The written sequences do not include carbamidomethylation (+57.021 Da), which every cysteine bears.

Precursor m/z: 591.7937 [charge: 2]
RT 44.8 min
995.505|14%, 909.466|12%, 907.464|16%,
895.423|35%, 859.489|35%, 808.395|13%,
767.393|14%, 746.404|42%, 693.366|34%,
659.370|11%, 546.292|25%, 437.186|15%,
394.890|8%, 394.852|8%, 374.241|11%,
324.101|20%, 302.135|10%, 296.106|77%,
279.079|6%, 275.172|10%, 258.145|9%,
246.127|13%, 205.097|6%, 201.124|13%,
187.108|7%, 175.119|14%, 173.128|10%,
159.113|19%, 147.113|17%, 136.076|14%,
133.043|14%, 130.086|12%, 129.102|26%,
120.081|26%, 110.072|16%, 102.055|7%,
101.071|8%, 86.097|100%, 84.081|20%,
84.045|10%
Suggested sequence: CYLSLGDVQK, 0.99
Modified residues: only the fixed ones
Elemental formula: C51H83N13O17S
Theoretical neutral mass: 1181.5751 Da
Explained intensity: 64%
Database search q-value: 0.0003
Protein: Putative DNAj (Hsp40) homolog, subfamily C, member (G4V985)
Neutral mass: 1181.573 Da
Order not fixed by the main ion series: C1-Y2, G6-D7
Assigned peaks:
84.045	Imm-Q-NH3
84.081	Imm-K-NH3
86.097	Imm-L/I
101.071	Imm-Q
129.102	y1-H2O
130.086	y1-NH3
133.043	a1
136.076	Imm-Y
147.113	y1
173.128	LS-CO internal
201.124	LS internal
258.145	y2-NH3
275.172	y2
296.106	a2
324.101	b2
374.241	y3
437.186	b3
546.292	y5
659.370	y6
746.404	y7
859.489	y8

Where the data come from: The sample was prepared from Schistosoma mansoni. Sample details: material: esophageal fragment; time: adult, 45 days after mouse infection. The proteins were cleaved with trypsin.